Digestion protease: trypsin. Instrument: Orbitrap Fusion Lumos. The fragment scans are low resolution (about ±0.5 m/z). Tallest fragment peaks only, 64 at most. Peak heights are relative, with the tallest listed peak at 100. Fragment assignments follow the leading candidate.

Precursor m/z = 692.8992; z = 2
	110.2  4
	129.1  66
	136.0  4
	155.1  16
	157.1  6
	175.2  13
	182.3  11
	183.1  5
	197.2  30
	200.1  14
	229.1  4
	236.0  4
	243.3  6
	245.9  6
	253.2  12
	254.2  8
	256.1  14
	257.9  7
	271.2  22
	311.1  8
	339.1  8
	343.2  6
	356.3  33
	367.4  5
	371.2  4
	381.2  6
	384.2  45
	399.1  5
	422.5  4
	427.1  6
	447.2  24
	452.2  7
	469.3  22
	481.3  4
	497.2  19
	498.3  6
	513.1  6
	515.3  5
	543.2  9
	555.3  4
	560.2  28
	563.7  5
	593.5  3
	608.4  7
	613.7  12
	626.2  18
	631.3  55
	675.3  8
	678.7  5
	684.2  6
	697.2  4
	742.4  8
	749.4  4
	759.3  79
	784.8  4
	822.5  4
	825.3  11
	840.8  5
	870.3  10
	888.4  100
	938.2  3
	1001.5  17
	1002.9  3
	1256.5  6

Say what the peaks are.
y1 at 175.2, y2 at 245.9, y4 at 447.2, y5 at 560.2, y6 at 631.3, y7 at 759.3, y8 at 888.4, y9 at 1001.5, y11(2+) at 593.5, y12 at 1256.5, b2 at 200.1, b3 at 271.2, b4 at 384.2, b5 at 497.2, b6 at 626.2, b8 at 825.3, y1-H2O at 157.1, y2-NH3 at 229.1, y3-NH3 at 343.2, y5-NH3 at 543.2, y7-NH3 at 742.4, y7-H2O(2+) at 371.2, y8-H2O at 870.3, b3-H2O at 253.2, b6-H2O at 608.4, a4 at 356.3, a5 at 469.3, b5 M+1 at 498.3

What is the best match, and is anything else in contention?
KAALLEQALSNAR [0.99]

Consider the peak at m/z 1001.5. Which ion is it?
mz=1001.5; ion=y9; description=the last 9 residues (LEQALSNAR), charge 1+

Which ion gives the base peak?
The ion at m/z 888.4 is y8, corresponding to the last 8 residues (EQALSNAR), charge 1+.

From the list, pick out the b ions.
b2, b3, b4, b5, b6 and b8.

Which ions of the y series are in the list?
y1, y2, y4, y5, y6, y7, y8, y9, y11 and y12.